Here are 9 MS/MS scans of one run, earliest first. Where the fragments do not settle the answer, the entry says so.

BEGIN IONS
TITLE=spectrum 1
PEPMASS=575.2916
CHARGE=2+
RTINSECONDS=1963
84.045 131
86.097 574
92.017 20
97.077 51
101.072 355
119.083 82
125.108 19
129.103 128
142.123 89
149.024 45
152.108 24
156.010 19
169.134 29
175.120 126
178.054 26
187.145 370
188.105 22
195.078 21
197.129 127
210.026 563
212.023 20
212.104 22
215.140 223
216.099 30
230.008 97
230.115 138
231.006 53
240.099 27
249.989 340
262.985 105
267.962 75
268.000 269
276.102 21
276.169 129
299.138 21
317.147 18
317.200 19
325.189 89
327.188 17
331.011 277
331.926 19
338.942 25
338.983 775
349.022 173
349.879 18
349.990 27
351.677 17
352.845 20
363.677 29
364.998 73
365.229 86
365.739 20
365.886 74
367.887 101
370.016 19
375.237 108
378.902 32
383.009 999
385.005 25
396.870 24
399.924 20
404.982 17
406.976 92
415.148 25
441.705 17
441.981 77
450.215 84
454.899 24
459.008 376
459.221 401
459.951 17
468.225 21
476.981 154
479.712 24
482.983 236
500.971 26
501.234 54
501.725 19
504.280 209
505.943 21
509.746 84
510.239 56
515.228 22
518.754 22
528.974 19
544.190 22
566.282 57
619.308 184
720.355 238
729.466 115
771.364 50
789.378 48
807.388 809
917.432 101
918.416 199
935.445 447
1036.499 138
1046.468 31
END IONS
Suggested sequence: LTQSTDEVTR (99%)
Assigned peaks: 807.388 is y7; 86.097 is immonium L/I; 935.445 is y8; 459.221 is y8-H2O^2; 187.145 is a2; 101.072 is immonium Q; 720.355 is y6; 215.140 is b2; 504.280 is y4; 918.416 is y8-NH3; 619.308 is y5; 1036.499 is y9; 84.045 is immonium E-H2O; 276.169 is y2; 197.129 is b2-H2O; 175.120 is y1; 375.237 is y3; 917.432 is y8-H2O; 325.189 is b3-H2O; 509.746 is y9-H2O^2; 566.282 is prec-H2O^2; 510.239 is y9-NH3^2; 789.378 is y7-H2O; 518.754 is y9^2; 299.138 is int. TQS-H2O; 468.225 is y8^2; 317.147 is int. TQS; 351.677 is y6-H2O^2

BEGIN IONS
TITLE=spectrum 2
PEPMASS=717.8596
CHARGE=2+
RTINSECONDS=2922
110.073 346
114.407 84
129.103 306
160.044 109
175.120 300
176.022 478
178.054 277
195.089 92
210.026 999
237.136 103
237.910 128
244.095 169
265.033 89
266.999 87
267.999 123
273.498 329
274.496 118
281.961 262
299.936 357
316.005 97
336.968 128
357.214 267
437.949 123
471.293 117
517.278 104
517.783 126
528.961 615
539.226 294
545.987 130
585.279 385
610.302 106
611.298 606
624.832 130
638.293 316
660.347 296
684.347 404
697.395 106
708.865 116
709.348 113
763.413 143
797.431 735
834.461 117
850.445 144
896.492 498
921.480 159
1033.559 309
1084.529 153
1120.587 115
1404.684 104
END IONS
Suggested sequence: DAGASHVIVGHSER (99%)
Assigned peaks: 797.431 is y7; 896.492 is y8; 684.347 is y6; 585.279 is y5; 110.073 is immonium H; 638.293 is b7; 1033.559 is y9; 175.120 is y1; 660.347 is y13^2; 539.226 is b6; 244.095 is b3; 850.445 is b9; 624.832 is y12^2; 517.783 is y9^2 iso1; 708.865 is prec-H2O^2; 1120.587 is y10; 709.348 is prec-NH3^2; 517.278 is y9^2; 237.136 is int. HV; 195.089 is int. GH

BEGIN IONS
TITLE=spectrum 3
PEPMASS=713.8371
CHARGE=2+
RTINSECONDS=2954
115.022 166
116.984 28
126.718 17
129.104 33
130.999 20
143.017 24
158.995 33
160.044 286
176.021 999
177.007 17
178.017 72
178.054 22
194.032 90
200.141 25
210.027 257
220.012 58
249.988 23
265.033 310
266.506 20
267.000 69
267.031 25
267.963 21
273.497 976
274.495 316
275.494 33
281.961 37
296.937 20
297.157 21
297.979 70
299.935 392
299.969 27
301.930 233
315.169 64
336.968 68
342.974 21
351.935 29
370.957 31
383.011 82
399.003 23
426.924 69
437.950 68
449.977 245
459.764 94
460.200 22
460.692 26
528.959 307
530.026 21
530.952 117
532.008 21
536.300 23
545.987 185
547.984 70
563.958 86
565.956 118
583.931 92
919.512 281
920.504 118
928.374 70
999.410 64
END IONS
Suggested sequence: VTNIANYGM(+15.99)QDGK (90%)
Assigned peaks: 928.374 is y8; 999.410 is y9; 315.169 is b3; 129.104 is y1-H2O; 297.157 is b3-H2O

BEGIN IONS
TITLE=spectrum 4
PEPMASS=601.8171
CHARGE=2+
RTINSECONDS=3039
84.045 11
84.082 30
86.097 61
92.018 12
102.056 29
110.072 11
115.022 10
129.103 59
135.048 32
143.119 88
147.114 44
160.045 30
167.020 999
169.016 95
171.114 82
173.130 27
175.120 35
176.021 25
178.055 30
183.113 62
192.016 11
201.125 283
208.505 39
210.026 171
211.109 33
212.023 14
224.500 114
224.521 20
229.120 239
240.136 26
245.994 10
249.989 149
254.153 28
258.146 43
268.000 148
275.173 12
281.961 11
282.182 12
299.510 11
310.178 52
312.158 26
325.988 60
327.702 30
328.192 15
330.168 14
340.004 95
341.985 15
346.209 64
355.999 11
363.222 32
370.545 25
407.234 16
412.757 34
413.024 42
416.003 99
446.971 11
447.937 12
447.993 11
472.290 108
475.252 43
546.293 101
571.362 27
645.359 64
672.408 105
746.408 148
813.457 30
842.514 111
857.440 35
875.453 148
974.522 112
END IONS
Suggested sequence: EVVETVAEAQK (99%)
Assigned peaks: 201.125 is a2; 229.120 is b2; 746.408 is y7; 875.453 is y8; 974.522 is y9; 546.293 is y5; 346.209 is y3; 645.359 is y6; 129.103 is y1-H2O; 310.178 is b3-H2O; 147.114 is y1; 258.146 is y2-NH3; 475.252 is y4; 857.440 is b8; 211.109 is b2-H2O; 84.082 is immonium K-NH3; 102.056 is a1; 312.158 is int. VET-H2O; 328.192 is b3; 330.168 is int. VET; 275.173 is y2; 84.045 is immonium E-H2O

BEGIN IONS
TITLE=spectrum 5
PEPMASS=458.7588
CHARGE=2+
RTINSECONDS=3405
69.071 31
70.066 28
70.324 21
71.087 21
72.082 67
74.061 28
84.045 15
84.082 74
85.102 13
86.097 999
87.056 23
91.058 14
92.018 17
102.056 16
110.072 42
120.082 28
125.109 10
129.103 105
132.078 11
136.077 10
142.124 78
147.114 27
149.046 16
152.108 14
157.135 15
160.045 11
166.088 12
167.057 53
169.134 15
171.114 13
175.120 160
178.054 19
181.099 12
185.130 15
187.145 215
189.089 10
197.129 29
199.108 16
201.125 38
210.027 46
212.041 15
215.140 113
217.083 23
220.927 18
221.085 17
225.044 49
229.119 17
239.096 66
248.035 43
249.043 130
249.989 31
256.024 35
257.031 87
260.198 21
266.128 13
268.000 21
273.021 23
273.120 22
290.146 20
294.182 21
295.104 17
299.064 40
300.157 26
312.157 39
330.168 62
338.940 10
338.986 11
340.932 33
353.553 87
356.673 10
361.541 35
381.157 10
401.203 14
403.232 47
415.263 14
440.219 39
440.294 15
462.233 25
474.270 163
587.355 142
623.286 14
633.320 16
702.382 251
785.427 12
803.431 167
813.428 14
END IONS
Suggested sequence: ITDIAIDR (75%) or ITDIALDR (20%)
Mass alone cannot separate the I and L versions.
Assigned peaks (first sequence): 86.097 is immonium L/I; 702.382 is y6; 187.145 is a2; 803.431 is y7; 474.270 is y4; 175.120 is y1; 587.355 is y5; 215.140 is b2; 330.168 is b3; 403.232 is y3; 312.157 is b3-H2O; 201.125 is int. DI-CO; 197.129 is b2-H2O; 74.061 is immonium T; 300.157 is int. DIA; 217.083 is int. TD; 273.120 is y2-NH3; 294.182 is y5^2; 290.146 is y2; 229.119 is int. DI; 157.135 is int. IA-CO; 185.130 is int. IA; 401.203 is int. TDIA; 785.427 is y7-H2O; 189.089 is int. TD-CO

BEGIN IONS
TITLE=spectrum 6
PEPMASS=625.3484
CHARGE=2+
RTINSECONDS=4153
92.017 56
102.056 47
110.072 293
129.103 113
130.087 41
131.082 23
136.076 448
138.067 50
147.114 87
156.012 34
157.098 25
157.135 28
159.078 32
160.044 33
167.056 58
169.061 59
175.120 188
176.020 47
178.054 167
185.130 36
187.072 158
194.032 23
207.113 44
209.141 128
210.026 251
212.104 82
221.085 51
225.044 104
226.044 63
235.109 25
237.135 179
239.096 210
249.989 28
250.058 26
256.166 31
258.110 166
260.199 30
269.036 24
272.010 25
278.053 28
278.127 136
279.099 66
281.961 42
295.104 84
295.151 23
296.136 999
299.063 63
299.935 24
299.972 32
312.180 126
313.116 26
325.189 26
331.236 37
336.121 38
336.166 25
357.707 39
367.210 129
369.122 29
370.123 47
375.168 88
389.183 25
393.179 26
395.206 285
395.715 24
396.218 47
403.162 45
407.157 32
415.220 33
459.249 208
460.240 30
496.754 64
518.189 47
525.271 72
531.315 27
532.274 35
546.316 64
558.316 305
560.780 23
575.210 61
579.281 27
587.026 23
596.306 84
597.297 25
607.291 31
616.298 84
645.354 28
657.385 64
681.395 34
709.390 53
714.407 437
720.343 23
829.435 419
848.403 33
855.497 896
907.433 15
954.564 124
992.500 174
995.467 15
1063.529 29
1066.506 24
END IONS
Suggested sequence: SAHVPLNAEALK (99%)
Assigned peaks: 296.136 is b3; 855.497 is y8; 110.072 is immonium H; 395.206 is b4; 278.127 is b3-H2O; 367.210 is a4; 954.564 is y9; 129.103 is y1-H2O; 147.114 is y1; 596.306 is int. PLNAEA; 525.271 is int. PLNAE; 546.316 is y10^2; 102.056 is immonium E; 130.087 is y1-NH3; 331.236 is y3; 159.078 is b2; 260.199 is y2; 460.240 is b9^2; 645.354 is y6; 531.315 is y5; 325.189 is int. PLN; 395.715 is b8^2; 131.082 is a2
Further peaks fit a co-eluting peptide: EGAYDGVVFHR (2+), giving 175.120 is y1; 187.072 is b2; 258.110 is b3; 312.180 is y2; 459.249 is y3; 558.316 is y4; 657.385 is y5; 714.407 is y6; 829.435 is y7; 992.500 is y8

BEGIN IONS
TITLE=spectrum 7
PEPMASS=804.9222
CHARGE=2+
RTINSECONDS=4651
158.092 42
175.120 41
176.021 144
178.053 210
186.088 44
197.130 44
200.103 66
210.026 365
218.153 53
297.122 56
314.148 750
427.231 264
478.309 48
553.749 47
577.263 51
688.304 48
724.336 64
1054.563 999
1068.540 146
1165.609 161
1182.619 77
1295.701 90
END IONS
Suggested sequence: NAQLQPTGSAYFIAK (90%)
Assigned peaks: 1054.563 is y10; 314.148 is b3; 427.231 is b4; 1295.701 is y12; 1182.619 is y11; 200.103 is int. AQ; 297.122 is b3-NH3; 218.153 is y2; 577.263 is int. PTGSAY; 478.309 is y4; 186.088 is b2; 158.092 is a2

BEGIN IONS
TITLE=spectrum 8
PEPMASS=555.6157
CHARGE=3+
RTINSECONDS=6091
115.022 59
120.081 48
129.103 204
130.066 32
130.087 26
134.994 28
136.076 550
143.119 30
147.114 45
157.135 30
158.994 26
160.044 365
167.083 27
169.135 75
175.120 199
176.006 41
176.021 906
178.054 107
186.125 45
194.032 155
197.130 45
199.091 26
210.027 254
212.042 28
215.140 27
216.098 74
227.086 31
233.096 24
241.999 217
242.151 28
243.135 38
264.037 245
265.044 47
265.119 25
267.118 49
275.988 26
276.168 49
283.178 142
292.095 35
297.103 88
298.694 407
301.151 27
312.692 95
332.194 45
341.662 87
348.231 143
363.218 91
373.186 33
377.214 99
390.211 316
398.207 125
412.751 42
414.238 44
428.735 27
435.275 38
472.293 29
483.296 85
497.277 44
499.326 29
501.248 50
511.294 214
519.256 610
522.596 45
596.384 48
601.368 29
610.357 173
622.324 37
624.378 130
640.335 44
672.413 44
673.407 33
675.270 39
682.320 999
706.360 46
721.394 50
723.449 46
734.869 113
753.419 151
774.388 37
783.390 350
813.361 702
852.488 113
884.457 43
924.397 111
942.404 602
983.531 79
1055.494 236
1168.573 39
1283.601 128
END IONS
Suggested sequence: VPGKDIIEMYENTR (99%)
Assigned peaks: 682.320 is y5; 813.361 is y6; 519.256 is y4; 942.404 is y7; 136.076 is immonium Y; 783.390 is y13^2; 390.211 is y3; 1055.494 is y8; 511.294 is int. PGKDI; 175.120 is y1; 610.357 is b6; 283.178 is int. PGK; 624.378 is int. PGKDII; 1283.601 is y10; 398.207 is int. PGKD; 852.488 is b8; 734.869 is y12^2; 924.397 is y7-H2O; 341.662 is y5^2; 983.531 is b9; 169.135 is a2; 216.098 is int. NT; 501.248 is y4-H2O; 276.168 is y2; 723.449 is b7; 706.360 is y11^2; 522.596 is y13^3; 186.125 is int. GK; 197.130 is b2; 414.238 is int. GKDI; 497.277 is b5; 1168.573 is y9; 243.135 is int. IE; 774.388 is y13-H2O^2; 373.186 is y3-NH3; 215.140 is int. IE-CO; 301.151 is int. GKD

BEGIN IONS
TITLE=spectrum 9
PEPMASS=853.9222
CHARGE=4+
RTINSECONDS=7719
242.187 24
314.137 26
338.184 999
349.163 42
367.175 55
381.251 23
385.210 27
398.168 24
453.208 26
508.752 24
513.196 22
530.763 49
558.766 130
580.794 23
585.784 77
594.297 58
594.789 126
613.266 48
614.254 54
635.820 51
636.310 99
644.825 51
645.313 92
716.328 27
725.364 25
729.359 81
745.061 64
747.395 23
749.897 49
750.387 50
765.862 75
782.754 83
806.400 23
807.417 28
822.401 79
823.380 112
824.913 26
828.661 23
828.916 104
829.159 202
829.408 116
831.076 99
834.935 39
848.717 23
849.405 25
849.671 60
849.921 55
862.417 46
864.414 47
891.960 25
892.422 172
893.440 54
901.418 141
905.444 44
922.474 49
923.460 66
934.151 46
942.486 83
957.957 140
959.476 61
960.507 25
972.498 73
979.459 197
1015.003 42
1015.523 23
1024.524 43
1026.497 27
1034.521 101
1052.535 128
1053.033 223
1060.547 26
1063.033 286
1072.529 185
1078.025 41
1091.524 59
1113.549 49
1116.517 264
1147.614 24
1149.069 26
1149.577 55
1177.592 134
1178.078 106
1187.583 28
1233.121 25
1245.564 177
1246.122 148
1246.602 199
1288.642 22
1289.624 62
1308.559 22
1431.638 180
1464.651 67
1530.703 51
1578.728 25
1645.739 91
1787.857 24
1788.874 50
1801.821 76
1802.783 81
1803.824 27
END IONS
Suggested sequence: TPNGENPLVHGATPILGVDVWEHSYYIDYR (99%)
Assigned peaks: 338.184 is y2; 1063.033 is y17^2; 1116.517 is y8; 979.459 is y7; 1431.638 is y10; 1245.564 is y9; 892.422 is y6; 1246.122 is y21^2; 901.418 is y14^2; 957.957 is y15^2; 1177.592 is y20^2; 558.766 is b11^2; 823.380 is b8; 636.310 is b13-NH3^2; 831.076 is y21^3; 1645.739 is y12; 729.359 is y5; 585.784 is b12-NH3^2; 1801.821 is y14; 765.862 is y11^2; 849.671 is prec-NH3^4; 594.297 is b12^2; 367.175 is int. HGAT; 1149.577 is b22^2 iso1; 849.921 is prec-NH3^4 iso1; 1530.703 is y11; 644.825 is b13^2; 635.820 is b13-H2O^2; 1113.549 is y18^2; 922.474 is b9; 749.897 is b15^2; 613.266 is b6; 934.151 is y24^3; 905.444 is b9-NH3; 834.935 is b17^2; 1187.583 is b12; 385.210 is int. LGVD; 716.328 is y10^2; 453.208 is y3; 1149.069 is b22^2; 849.405 is prec-H2O^4; 398.168 is int. PNGE; 828.661 is y29^4; 381.251 is int. PILG; 1288.642 is b13

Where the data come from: Peptides were produced with trypsin as the protease. These spectra were measured on Q Exactive.